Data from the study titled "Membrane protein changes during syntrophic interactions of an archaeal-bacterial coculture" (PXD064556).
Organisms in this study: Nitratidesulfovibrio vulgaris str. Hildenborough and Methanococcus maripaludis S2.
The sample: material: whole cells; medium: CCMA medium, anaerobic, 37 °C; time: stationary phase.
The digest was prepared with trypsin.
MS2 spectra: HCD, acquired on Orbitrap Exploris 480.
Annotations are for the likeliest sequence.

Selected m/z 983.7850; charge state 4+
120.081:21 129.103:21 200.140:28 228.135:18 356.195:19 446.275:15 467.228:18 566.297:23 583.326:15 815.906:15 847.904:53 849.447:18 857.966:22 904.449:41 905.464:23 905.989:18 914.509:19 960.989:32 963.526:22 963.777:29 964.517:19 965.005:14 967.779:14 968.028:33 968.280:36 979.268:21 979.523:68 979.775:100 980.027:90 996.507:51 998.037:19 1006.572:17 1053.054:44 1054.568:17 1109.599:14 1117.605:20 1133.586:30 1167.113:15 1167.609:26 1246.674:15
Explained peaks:
m/z 446.275: y4
m/z 1133.586: y10
m/z 1246.674: y11 +L
m/z 847.904: y15++
m/z 904.449: y16++ +L
m/z 960.989: y17++ +I
m/z 996.507: y18++ +A
m/z 1053.054: y19++ +I
m/z 1109.599: y20++ +I
m/z 1167.113: y21++ +D
m/z 228.135: b2 +QV
m/z 356.195: b3 +Q
m/z 583.326: b5 +QV
m/z 857.966: b14++
m/z 914.509: b15++ +I
m/z 1006.572: b17++ +IA
m/z 815.906: y15-CH4SO++
m/z 467.228: b4-NH3
m/z 566.297: b5-NH3
m/z 849.447: b14-NH3++
m/z 905.989: b15-NH3++
m/z 200.140: a2
m/z 967.779: p-CH4SO++++
m/z 979.268: p-H2O++++
m/z 979.523: p-NH3++++
m/z 968.028: p-CH4SO++++ M+1
m/z 968.280: p-CH4SO++++ M+2
m/z 979.775: p-NH3++++ M+1
m/z 980.027: p-NH3++++ M+2
m/z 1167.609: y21++ M+1
Peptide matches:
1) QVQQVLQKYKDLQDIIAILGM[Oxidation]DELSDEDKLTVAR - 90%
Modifications: oxidation on M21
Elemental formula: C171H287N45O58S
Calculated monoisotopic mass: 3931.0612 Da
Precursor error: +12.6 ppm
Matched intensity: 82%
From protein: ATP synthase subunit beta (atpD, Q72E04)
Protein positions: 367-400
Species: Nitratidesulfovibrio vulgaris
Order not fixed by the main ion series: Q1-V2, Q4-V5, L6-Q13, G20-E23, S25-L30, T31-R34